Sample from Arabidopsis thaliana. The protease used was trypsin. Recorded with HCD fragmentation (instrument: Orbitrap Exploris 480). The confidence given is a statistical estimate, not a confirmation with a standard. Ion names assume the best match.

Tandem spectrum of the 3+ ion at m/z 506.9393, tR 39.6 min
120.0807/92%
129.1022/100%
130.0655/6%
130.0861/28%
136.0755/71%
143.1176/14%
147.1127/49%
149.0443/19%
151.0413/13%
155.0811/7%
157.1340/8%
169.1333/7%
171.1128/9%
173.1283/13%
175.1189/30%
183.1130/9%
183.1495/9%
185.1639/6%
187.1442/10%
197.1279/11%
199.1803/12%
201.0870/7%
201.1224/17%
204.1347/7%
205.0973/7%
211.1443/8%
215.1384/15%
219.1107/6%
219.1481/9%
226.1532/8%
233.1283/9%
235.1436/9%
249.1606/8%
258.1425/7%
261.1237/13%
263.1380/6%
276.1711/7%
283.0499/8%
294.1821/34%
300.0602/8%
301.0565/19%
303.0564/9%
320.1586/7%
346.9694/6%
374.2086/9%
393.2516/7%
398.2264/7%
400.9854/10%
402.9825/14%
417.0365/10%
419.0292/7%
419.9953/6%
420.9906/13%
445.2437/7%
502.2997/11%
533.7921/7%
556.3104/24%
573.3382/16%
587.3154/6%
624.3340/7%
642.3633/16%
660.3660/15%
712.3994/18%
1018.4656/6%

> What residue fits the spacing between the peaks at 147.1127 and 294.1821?
With a residue mass of 147.0684, phenylalanine (F) matches the gap of 147.0694.

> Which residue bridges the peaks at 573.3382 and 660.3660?
The gap equals 87.0278 and corresponds to serine (S), which has a residue mass of 87.0320.

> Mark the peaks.
y1 +K at 147.1127 | y2 +F at 294.1821 | y3 +V at 393.2516 | y3^2+ at 197.1279 | y4 +Y at 556.3104 | y6 +GV at 712.3994 | b2 +KP at 226.1532 | b4 +YI at 502.2997 | b5 +A at 573.3382 | b6 +S at 660.3660 | y1-H2O at 129.1022 | y1-NH3 at 130.0861 | y2-H2O at 276.1711 | b6-H2O at 642.3633 | int(PY-CO) at 233.1283 | int(VY-CO) at 235.1436 | int(PY) at 261.1237 | int(VY) at 263.1380 | int(GVY) at 320.1586 | int(PYI) at 374.2086 | int(PYIA) at 445.2437 | immonium F at 120.0807 | immonium Y at 136.0755

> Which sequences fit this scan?
KPYIASM(ox)GVYVFK (very high)

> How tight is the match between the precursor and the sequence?
Calculated m/z 506.9390 implies an error of +0.6 ppm.

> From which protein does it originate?
Glucose-1-phosphate adenylyltransferase large subunit 1, chloroplastic (ADG2, P55229), residues 297 to 309; it is shared, with other genes numbering 3.